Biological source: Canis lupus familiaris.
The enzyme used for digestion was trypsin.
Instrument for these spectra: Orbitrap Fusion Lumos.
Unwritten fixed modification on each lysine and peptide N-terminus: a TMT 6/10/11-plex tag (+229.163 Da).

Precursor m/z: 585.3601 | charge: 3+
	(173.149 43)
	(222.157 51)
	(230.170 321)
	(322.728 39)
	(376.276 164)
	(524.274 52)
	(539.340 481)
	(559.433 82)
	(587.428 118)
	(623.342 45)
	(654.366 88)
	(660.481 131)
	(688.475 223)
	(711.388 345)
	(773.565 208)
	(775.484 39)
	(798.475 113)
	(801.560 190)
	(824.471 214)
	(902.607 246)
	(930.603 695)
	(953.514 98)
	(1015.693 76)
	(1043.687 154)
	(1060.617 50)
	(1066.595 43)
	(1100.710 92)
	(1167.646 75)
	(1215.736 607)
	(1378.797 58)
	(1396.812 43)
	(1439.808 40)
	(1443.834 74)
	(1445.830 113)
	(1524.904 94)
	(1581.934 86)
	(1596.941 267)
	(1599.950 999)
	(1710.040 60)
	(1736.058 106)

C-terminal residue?
That is lysine (K).

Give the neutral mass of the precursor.
Evaluating 3 × (m/z − 1.00728) gives 1753.058 Da.

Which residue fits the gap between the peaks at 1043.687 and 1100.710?
A difference of 57.023 is observed; it matches glycine (G), residue mass 57.021.

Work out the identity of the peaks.
y1+ 376.276
y2+ 539.340
y3+ 654.366
y4+ 711.388
y5+ 824.471
y6+ 953.514
y7+ 1066.595
y8+ 1167.646
b1+ 587.428
b2+ 688.475
b3+ 801.560
b4+ 930.603
b5+ 1043.687
b6+ 1100.710
b7+ 1215.736
b8+ 1378.797
a1+ 559.433
a2+ 660.481
a3+ 773.565
a4+ 902.607
a5+ 1015.693
cleaved tag 230.170

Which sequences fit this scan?
KTLELGDYK, 99%

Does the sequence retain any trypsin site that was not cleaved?
1 missed: after K1.

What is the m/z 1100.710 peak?
The identity of the m/z 1100.710 peak is b6+: the first 6 residues (KTLELG), charge 1+.

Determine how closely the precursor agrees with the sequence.
Against the calculated m/z of 585.3604, the error is -0.5 ppm.

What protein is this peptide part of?
Cadherin-1 (CDH1, F1PAA9), residues 658 to 666.